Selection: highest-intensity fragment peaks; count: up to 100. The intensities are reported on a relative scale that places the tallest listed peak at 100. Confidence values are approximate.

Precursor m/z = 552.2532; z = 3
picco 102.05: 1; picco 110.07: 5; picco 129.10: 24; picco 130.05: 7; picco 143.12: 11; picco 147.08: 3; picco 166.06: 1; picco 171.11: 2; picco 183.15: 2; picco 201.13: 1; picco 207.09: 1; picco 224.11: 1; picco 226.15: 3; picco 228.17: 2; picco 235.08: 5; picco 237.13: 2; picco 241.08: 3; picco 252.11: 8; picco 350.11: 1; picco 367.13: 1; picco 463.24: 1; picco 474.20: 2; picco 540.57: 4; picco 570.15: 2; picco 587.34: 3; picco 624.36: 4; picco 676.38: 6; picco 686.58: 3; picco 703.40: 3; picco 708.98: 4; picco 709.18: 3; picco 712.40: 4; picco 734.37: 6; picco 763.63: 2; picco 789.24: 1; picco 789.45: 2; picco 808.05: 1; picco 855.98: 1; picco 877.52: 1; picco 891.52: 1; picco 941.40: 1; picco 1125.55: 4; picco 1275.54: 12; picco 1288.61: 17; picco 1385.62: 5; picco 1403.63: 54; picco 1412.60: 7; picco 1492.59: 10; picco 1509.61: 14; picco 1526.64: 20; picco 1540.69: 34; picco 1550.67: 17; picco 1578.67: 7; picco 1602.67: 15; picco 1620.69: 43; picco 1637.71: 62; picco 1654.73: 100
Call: NHDYYLDRDGRCK
Confidence in the match: almost certain, 99%
Alternatives: none in contention
Chemical formula: C69H103N23O23S
Calculated monoisotopic mass: 1653.7318 Da
Bonds covered: 6 of 12
Taxon: Bos taurus
Observed mass: 1653.738 Da
Labelled peaks: 110.07 immonium H, 129.10 y1-H2O, 224.11 a2, 235.08 b2-NH3, 252.11 b2, 350.11 b3-NH3, 367.13 b3, 463.24 y4, 734.37 y6, 1125.55 y9, 1288.61 y10, 1385.62 y11-H2O, 1403.63 y11, 1540.69 y12, 1654.73 precursor

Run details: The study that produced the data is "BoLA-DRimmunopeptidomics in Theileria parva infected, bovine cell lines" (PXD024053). Origin (species): Bos taurus. Protease treatment was omitted before the peptides were measured.